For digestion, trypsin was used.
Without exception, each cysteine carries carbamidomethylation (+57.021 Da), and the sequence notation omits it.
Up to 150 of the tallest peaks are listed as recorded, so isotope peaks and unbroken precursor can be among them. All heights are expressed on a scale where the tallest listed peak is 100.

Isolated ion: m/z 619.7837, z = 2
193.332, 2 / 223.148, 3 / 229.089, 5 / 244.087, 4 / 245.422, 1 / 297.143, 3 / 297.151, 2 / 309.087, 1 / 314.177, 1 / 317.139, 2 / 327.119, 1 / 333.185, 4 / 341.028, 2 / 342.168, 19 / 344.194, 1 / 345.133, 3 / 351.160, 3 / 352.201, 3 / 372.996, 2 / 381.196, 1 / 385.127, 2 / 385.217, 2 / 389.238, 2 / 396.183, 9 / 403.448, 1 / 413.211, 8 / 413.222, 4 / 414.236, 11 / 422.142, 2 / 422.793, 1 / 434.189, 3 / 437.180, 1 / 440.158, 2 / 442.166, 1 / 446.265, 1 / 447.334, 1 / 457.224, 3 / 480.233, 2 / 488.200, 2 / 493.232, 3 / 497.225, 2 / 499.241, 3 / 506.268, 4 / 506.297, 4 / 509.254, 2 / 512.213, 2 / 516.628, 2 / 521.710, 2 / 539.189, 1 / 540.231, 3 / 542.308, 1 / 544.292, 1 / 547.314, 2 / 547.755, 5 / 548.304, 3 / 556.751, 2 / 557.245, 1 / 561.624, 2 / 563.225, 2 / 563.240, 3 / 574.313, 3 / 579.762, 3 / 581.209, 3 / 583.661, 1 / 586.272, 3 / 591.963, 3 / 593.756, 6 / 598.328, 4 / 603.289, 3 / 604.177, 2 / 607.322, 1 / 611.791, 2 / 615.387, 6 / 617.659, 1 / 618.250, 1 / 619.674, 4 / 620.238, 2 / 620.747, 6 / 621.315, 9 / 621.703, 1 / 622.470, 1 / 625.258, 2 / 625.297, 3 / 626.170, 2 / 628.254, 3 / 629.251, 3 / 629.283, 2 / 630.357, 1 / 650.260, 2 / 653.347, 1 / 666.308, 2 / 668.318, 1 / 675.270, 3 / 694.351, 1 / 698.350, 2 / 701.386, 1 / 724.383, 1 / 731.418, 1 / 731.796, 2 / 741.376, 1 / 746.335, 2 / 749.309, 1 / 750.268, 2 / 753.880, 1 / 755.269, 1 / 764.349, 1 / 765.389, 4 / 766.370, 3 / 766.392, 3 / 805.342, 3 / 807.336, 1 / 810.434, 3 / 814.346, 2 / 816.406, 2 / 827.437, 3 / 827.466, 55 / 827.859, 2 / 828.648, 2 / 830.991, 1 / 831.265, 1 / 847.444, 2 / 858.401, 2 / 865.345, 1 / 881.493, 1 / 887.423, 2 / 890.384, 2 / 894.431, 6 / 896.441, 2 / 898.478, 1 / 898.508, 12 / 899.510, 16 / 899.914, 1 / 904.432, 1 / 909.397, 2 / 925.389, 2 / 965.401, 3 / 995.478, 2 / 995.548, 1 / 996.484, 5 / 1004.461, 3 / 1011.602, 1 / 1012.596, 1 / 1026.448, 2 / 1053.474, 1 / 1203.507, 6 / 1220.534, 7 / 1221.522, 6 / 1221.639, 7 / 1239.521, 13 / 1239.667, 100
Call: DQTEAM(ox)TLGTR
Confidence: 60%
Measured neutral mass: 1237.553 Da
Ion assignments: y3 (333.185), y5 (547.314), b6-CH4SO (628.254), y6-CH4SO (630.357), y6 (694.351), y7-CH4SO (701.386), y7 (765.389), y7 M+1 (766.392), y8 (894.431), y9 (995.478)